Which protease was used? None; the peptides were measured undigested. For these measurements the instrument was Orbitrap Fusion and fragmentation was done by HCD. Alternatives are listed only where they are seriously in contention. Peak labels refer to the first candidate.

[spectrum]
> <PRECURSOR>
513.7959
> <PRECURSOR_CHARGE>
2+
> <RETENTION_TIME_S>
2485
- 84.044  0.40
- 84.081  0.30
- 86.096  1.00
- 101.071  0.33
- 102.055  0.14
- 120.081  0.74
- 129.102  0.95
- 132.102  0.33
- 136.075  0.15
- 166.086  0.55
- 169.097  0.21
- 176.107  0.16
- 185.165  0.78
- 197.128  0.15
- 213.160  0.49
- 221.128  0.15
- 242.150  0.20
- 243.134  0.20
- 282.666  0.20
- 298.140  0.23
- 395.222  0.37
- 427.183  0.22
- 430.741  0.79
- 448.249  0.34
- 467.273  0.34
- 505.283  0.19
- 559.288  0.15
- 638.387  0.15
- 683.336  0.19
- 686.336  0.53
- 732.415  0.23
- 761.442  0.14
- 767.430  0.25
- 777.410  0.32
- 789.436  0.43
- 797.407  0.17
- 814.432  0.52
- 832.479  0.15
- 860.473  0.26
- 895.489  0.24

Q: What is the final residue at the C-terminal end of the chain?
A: Leucine or isoleucine (L/I)

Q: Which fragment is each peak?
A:
132.102	y1 +L
686.336	y6
814.432	y7 +K
213.160	b2 +VL
638.387	b6
767.430	b7 +E
895.489	b8 +Q
448.249	b8++
242.150	y2-H2O
243.134	y2-NH3
797.407	y7-NH3
185.165	a2
505.283	prec-NH3++
298.140	internal-PAE
427.183	internal-PAEE
84.044	Imm-E-H2O
84.081	Imm-K-NH3
86.096	Imm-L/I
101.071	Imm-Q
102.055	Imm-E

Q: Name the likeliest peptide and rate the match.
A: VLKPAEEQL (0.99)

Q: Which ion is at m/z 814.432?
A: Ion: y7. m/z: 814.432. Corresponds to the last 7 residues (KPAEEQL), charge 1+.